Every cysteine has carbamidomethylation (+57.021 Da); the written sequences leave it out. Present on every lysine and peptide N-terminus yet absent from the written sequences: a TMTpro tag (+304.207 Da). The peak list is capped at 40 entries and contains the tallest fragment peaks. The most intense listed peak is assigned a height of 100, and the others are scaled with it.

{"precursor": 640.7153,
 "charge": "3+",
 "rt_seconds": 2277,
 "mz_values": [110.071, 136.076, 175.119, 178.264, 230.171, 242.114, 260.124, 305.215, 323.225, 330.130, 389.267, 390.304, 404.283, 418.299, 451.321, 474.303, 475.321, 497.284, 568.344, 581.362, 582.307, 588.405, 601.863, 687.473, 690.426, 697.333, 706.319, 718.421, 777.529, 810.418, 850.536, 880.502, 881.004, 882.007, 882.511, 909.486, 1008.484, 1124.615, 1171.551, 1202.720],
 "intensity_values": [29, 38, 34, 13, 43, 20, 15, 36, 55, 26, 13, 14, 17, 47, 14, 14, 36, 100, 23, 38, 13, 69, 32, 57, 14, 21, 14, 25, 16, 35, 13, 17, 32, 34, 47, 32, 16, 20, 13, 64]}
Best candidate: IYHPNVDKLGR (99%)
Modified residues: only the fixed ones; Elemental formula: C75[13C]14H144N20[15N]4O22; Monoisotopic mass: 1919.1238 Da; Cleavages seen: 5 of 10; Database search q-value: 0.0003; From protein: Ubiquitin-conjugating enzyme E2 N (Ube2n, P61089); Position in protein: 75-85; Precursor neutral mass: 1919.124 Da; Residues the ladder does not order: P4-D7, K8-G10
Marked peaks: 175.12: y1; 777.53: y4; 389.27: y4(2+); 1202.72: y8; 601.86: y8(2+); 418.30: b1; 581.36: b2; 718.42: b3; 390.30: a1; 690.43: a3; 110.07: Imm-H; 136.08: Imm-Y; 305.22: tag ion

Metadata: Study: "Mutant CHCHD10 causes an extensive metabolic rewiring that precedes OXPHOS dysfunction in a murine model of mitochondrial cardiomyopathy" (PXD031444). Material from Mus musculus was analysed. Experimental condition: material: heart. Digestion protease: trypsin. Instrument used: Orbitrap Fusion Lumos. Fragmentation used: HCD.